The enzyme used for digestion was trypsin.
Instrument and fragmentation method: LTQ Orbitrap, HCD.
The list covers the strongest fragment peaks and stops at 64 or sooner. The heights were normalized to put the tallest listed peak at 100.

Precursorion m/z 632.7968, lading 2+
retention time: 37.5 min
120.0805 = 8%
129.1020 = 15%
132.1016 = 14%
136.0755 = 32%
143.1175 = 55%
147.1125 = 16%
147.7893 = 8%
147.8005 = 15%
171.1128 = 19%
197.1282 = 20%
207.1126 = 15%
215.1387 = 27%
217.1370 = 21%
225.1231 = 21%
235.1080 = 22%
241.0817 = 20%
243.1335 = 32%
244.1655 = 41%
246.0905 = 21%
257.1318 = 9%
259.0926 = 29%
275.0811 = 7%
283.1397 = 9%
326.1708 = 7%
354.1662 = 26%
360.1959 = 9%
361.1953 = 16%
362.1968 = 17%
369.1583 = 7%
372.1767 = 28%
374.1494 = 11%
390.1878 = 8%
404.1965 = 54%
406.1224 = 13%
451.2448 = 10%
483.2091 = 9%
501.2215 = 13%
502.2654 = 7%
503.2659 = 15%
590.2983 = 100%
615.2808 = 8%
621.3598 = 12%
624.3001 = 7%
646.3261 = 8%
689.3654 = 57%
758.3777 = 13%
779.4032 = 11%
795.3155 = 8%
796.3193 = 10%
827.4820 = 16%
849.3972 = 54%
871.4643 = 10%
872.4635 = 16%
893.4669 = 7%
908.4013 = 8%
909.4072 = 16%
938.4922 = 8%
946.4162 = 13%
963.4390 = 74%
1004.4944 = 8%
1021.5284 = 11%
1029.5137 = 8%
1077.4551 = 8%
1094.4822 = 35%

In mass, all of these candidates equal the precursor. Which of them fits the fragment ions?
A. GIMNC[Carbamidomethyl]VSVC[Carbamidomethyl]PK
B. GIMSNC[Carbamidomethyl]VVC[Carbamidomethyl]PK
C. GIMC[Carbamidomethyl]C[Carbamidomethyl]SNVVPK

The answer is A. Match counts for b and y ions: 10 for A, 7 for B and 5 for C.

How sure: secure
What each peak is: 147.1125: y1, 244.1655: y2, 404.1965: y3, 503.2659: y4, 590.2983: y5, 689.3654: y6, 849.3972: y7, 963.4390: y8, 1094.4822: y9, 171.1128: b2, 129.1020: y1-H2O, 946.4162: y8-NH3, 1077.4551: y9-NH3, 143.1175: a2, 246.0905: internal-MN, 275.0811: internal-NC[Carbamidomethyl], 374.1494: internal-NC[Carbamidomethyl]V, 406.1224: internal-MNC[Carbamidomethyl]